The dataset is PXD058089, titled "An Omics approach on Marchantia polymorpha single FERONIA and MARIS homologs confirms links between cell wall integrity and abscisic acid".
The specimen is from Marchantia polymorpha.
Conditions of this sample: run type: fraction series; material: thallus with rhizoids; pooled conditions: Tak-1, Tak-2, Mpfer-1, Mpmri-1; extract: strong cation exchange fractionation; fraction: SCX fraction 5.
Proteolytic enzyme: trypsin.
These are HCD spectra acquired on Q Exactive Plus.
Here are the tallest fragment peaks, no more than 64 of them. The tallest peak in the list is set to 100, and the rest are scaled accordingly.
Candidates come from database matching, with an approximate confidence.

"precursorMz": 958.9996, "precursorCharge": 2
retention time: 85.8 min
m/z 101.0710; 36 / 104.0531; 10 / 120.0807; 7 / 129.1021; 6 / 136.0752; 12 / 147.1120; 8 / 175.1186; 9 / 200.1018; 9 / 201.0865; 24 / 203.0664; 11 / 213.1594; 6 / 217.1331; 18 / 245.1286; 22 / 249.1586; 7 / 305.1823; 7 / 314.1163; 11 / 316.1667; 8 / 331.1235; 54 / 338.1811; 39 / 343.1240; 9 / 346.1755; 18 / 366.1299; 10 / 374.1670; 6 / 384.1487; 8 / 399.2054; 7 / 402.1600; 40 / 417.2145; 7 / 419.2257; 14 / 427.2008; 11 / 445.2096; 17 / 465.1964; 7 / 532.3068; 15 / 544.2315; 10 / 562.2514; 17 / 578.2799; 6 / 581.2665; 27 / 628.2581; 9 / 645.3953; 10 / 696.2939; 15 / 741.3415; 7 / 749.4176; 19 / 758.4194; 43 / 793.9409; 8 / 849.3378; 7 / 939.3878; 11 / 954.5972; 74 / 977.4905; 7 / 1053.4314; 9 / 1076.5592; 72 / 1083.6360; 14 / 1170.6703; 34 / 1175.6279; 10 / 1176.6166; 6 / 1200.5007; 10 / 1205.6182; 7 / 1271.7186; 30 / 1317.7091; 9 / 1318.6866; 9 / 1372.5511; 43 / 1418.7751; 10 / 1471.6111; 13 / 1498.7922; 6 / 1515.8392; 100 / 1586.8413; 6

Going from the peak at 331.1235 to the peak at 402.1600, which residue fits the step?
Taking the difference yields 71.0365, in agreement with alanine (A), residue mass 71.0371.

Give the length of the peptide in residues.
Residue count: 18.

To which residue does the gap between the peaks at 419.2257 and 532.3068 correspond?
The peaks are 113.0811 apart, matching leucine or isoleucine (L/I) with residue mass 113.0841.

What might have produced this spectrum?
SDQAPFTSEPVLLLNGTK (confident, 99%)

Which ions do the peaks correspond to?
  147.1120 y1
  305.1823 y3
  419.2257 y4
  532.3068 y5
  645.3953 y6
  954.5972 y9
  1083.6360 y10
  1170.6703 y11
  1271.7186 y12
  1418.7751 y13
  1515.8392 y14
  758.4194 y14++
  793.9409 y15++
  203.0664 b2
  331.1235 b3
  402.1600 b4
  1498.7922 b14
  129.1021 y1-H2O
  749.4176 y14-H2O++
  384.1487 b4-H2O
  374.1670 a4
  200.1018 QA internal
  213.1594 VL internal
  217.1331 PF-CO internal
  245.1286 PF internal
  316.1667 APF internal
  346.1755 PFT internal
  417.2145 APFT internal
  465.1964 FTSE internal
  562.2514 PFTSE internal
  101.0710 Imm-Q
  120.0807 Imm-F

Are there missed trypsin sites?
The peptide contains none.

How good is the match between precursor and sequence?
m/z (calc) = 959.0018; error = -2.3 ppm.

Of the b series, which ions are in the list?
b2, b3, b4 and b14.